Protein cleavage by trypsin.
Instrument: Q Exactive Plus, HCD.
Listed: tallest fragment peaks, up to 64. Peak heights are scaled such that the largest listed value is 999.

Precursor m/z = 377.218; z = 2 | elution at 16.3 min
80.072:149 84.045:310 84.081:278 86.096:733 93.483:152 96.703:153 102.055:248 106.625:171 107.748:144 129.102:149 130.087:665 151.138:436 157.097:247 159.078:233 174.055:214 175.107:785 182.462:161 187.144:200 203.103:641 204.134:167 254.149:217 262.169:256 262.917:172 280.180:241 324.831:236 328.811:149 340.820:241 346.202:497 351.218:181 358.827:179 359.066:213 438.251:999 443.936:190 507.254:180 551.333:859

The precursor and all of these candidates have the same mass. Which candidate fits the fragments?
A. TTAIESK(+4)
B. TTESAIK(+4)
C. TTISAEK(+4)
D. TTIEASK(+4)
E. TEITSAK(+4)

C: TTISAEK(+4).

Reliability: 99%
Fragment matches:
84.045  E-H2O immonium
86.096  L/I immonium
102.055  E immonium
151.138  y1
159.078  internal SA
175.107  a2
203.103  b2
262.169  y2-H2O
280.180  y2
351.218  y3
438.251  y4
551.333  y5